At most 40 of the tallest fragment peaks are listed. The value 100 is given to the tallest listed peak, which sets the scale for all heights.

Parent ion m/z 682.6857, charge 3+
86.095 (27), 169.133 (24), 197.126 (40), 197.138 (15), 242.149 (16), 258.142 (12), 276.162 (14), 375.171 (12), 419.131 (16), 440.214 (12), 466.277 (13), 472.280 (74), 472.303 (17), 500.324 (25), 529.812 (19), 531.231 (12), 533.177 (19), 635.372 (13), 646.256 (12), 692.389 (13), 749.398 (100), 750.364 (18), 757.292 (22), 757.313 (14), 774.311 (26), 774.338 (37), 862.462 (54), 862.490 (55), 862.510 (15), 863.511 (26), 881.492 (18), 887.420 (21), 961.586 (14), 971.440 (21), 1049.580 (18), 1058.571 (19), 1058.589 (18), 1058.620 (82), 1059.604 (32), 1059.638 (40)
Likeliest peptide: IQC(cam)EENLTPVIGGYPVEK
Est. probability: 90%
Also possible: none found
Theoretical neutral mass: 2045.0139 Da; Backbone bonds with an ion: 7 of 17; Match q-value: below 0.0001; Protein: Cartilage-associated protein (CRTAP, O75718); Residues: 275-292; Taxon: Homo sapiens; Measured neutral mass: 2045.035 Da
Fragment annotation: 749.398 y7, 472.280 y4, 862.462 y8, 86.095 imm. L/I, 774.311 b6, 757.292 b6-NH3, 1058.589 y10, 242.149 b2, 258.142 y2-H2O, 531.231 b4

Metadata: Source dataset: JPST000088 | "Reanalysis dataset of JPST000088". The sample was obtained from Homo sapiens. Proteolysis was carried out with trypsin. Recorded on TripleTOF 5600.